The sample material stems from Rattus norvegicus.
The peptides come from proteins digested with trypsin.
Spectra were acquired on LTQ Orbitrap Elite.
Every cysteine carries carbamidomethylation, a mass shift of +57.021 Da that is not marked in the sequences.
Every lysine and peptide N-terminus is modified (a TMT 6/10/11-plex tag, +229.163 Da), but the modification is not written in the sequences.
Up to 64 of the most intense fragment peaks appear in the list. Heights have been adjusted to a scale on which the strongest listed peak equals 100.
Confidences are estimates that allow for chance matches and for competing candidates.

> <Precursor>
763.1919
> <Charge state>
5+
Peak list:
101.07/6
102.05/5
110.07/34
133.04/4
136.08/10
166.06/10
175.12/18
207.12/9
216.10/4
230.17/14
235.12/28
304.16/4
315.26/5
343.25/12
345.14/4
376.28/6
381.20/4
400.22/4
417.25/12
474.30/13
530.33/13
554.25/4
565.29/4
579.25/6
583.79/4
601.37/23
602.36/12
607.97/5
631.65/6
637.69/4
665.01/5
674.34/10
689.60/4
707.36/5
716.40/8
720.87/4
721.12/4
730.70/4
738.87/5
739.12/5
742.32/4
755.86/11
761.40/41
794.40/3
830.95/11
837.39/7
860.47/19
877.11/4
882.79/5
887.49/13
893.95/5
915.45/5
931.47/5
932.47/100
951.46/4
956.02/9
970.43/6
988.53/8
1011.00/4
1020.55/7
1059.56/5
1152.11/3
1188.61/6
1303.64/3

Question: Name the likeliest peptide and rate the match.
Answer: IMQNTDPHSQEYVEHLKDEAQVCAIIER
Match probability: 0.99
Other possibilities: none in contention

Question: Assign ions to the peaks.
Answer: y1 175.12; y2 304.16; y3 417.25; y4 530.33; y5 601.37; y6 761.40; y6^2 381.20; y7 860.47; y8 988.53; y9 1059.56; y10 1188.61; y11 1303.64; y12^2 830.95; y13^2 887.49; y14^2 956.02; y14^3 637.69; y15^2 1020.55; y20^3 882.79; b1 343.25; b2 474.30; b3 602.36; b4 716.40; b6 932.47; b8^2 583.79; b11^2 755.86; b12^2 837.39; b14^2 951.46; y3-NH3 400.22; b6-NH3 915.45; a1 315.26; int(PH-CO) 207.12; int(NT) 216.10; int(PH) 235.12; int(SQE) 345.14; int(PHSQE) 579.25; int(PHSQEY) 742.32; imm. Q 101.07; imm. E 102.05; imm. H 110.07; imm. C(cam) 133.04; imm. Y 136.08; intact tag 230.17

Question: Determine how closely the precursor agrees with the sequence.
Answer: Theory gives m/z 763.1888; the error is then +4.1 ppm.